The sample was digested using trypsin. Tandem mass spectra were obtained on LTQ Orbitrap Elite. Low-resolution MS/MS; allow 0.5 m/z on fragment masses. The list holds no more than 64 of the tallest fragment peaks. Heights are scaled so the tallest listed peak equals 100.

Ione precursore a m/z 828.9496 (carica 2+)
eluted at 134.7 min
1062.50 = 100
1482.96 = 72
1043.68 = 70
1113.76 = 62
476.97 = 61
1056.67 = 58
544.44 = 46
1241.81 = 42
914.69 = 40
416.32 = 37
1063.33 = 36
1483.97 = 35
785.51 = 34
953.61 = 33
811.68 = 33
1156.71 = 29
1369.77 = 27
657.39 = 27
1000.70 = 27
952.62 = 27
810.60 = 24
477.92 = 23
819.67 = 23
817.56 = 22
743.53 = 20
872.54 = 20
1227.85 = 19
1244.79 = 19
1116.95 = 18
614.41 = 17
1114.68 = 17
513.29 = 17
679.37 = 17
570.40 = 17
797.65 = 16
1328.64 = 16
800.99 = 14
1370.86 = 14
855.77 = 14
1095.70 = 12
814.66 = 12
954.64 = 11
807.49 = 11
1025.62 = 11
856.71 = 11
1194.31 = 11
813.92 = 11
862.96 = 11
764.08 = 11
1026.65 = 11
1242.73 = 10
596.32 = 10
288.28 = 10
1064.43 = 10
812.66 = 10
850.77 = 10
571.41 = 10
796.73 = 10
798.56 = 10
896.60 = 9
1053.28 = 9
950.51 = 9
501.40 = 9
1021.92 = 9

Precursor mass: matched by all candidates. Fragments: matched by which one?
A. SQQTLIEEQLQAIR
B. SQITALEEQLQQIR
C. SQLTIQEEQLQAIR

Selected: B, SQITALEEQLQQIR. Matched b and y ions by option: 5 for A, 19 for B and 8 for C.

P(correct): 99%
Assignments:
m/z 288.28: y2
m/z 416.32: y3
m/z 544.44: y4
m/z 657.39: y5
m/z 785.51: y6
m/z 914.69: y7
m/z 1043.68: y8
m/z 1156.71: y9
m/z 1227.85: y10
m/z 1328.64: y11
m/z 501.40: b5
m/z 614.41: b6
m/z 743.53: b7
m/z 872.54: b8
m/z 1000.70: b9
m/z 1113.76: b10
m/z 1241.81: b11
m/z 1369.77: b12
m/z 1482.96: b13
m/z 896.60: y7-H2O
m/z 1025.62: y8-H2O
m/z 596.32: b6-H2O
m/z 1095.70: b10-H2O
m/z 1114.68: b10 iso1
m/z 1242.73: b11 iso1
m/z 1370.86: b12 iso1
m/z 1483.97: b13 iso1